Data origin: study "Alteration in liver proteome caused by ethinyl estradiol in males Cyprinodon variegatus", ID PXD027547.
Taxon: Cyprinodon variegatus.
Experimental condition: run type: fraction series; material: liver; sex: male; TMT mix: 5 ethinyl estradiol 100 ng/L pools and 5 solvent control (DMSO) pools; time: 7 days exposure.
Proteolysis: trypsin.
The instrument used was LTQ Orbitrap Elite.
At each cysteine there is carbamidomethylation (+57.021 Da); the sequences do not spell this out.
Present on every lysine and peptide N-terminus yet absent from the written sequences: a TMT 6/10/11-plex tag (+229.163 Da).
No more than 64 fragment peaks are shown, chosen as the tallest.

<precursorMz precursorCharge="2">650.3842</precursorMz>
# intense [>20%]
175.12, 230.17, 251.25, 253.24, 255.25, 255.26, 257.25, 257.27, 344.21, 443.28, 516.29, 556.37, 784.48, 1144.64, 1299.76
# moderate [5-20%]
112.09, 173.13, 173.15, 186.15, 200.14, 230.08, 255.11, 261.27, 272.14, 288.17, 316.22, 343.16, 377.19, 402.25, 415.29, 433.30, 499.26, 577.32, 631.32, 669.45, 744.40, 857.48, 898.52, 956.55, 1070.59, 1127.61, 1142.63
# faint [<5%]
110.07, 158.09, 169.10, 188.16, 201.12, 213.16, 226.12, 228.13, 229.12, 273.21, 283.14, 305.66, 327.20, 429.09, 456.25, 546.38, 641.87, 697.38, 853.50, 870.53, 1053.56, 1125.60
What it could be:
* NVLIDNINR 99%
Chemical formula: C53[13C]4H99N16[15N]O17; Error: +2.2 ppm; Bonds covered: 7 of 8; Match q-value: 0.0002; Species: Cyprinodon variegatus; Observed mass: 1298.754 Da; Residues whose order the peaks leave open: I7-N8
Peak assignments:
y(1)+ +R	175.12
y(3)+ +IN	402.25
y(4)+ +N	516.29
y(5)+ +D	631.32
y(6)+ +I	744.40
y(7)+ +L	857.48
y(8)+ +V	956.55
b(1)+ +N	344.21
b(2)+ +V	443.28
b(3)+ +L	556.37
b(4)+ +I	669.45
b(5)+ +D	784.48
b(6)+ +N	898.52
y(1)-NH3+	158.09
y(2)-NH3+	272.14
y(4)-NH3+	499.26
a(1)+	316.22
a(2)+	415.29
a(6)+	870.53
p-NH3++	641.87
p+	1299.76
int IDN	343.16
int LIDN	456.25
imm. R-NH3	112.09
tag ion	230.17